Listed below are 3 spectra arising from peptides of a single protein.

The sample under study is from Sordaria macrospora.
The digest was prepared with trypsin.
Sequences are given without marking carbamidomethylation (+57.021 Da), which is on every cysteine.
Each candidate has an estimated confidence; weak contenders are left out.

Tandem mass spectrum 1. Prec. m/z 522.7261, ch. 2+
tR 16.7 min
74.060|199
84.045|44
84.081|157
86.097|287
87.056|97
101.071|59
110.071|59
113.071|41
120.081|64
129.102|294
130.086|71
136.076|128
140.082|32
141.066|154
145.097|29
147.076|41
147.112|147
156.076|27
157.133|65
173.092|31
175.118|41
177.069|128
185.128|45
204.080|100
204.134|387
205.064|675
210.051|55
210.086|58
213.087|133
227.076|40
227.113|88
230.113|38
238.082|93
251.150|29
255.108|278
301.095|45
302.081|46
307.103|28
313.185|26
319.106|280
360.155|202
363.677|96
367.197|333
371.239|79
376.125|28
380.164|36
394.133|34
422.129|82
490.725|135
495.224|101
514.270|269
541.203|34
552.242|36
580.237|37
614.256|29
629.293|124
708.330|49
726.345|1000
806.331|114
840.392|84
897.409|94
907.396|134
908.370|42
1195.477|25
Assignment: M[Oxidation]GNPDFYGK
Est. probability: 99%
Alternatives: none
Peak annotations: K-NH3 immonium at 84.081, N immonium at 87.056, F immonium at 120.081, y1-H2O at 129.102, y1-NH3 at 130.086, Y immonium at 136.076, b2-CH4SO at 141.066, y1 at 147.112, a2 at 177.069, y2 at 204.134, b2 at 205.064, int(PD) at 213.087, b3-CH4SO at 255.108, b3-H2O at 301.095, b3-NH3 at 302.081, b3 at 319.106, int(PDF) at 360.155, y6++ at 363.677, y3 at 367.197, parent-CH4SO++ at 490.725, y4 at 514.270, int(PDFYG) at 580.237, b6-CH4SO at 614.256, y5 at 629.293, y6-H2O at 708.330, y6 at 726.345, y7 at 840.392, y8 at 897.409

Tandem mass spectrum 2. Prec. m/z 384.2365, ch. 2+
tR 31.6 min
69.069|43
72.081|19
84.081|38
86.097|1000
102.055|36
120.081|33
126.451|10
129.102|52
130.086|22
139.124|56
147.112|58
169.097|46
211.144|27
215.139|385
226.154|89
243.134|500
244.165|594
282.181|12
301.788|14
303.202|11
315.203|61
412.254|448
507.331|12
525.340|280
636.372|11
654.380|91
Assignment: IEIPAPK
Est. probability: 99%
Alternatives: none
Peak annotations: K-NH3 immonium at 84.081, L/I immonium at 86.097, E immonium at 102.055, y1-H2O at 129.102, y1-NH3 at 130.086, y1 at 147.112, int(PA) at 169.097, int(IP) at 211.144, a2 at 215.139, y2-H2O at 226.154, b2 at 243.134, y2 at 244.165, int(IPA) at 282.181, y3 at 315.203, y4 at 412.254, y5 at 525.340, y6-H2O at 636.372, y6 at 654.380

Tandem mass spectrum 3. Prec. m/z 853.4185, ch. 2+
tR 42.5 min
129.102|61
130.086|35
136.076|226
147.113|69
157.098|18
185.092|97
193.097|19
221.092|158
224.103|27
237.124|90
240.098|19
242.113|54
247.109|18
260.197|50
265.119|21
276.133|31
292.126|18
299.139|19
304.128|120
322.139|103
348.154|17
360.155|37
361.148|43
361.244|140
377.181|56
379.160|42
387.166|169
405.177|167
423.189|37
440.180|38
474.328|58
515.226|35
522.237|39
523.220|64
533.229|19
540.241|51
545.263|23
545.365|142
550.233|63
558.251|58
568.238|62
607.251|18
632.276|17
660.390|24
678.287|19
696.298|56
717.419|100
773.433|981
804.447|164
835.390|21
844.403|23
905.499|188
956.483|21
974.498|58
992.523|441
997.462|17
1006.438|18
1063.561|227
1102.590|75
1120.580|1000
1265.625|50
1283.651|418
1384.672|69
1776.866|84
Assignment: YGTTYGASTSGDALTLK
Est. probability: 99%
Alternatives: none
Peak annotations: y1-H2O at 129.102, y1-NH3 at 130.086, Y immonium at 136.076, y1 at 147.113, a2 at 193.097, b2 at 221.092, int(TY-CO) at 237.124, int(TY-H2O) at 247.109, y2 at 260.197, int(TY) at 265.119, b3-H2O at 304.128, b3 at 322.139, y3 at 361.244, int(YGAS) at 379.160, b4-H2O at 405.177, b4 at 423.189, y4 at 474.328, y5 at 545.365, b5-H2O at 568.238, y6 at 660.390, b7-H2O at 696.298, y7 at 717.419, y8 at 804.447, parent-H2O++ at 844.403, y9 at 905.499, y10 at 992.523, y11 at 1063.561, y12 at 1120.580, y13-H2O at 1265.625, y13 at 1283.651

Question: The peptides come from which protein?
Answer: Glucanase (SMACR_09483, A0A8S8ZAB7).

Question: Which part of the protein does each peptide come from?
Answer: YGTTYGASTSGDALTLK (96-112), MGNPDFYGK (287-295), IEIPAPK (333-339).

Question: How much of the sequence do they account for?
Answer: Coverage 7% (33/456 residues).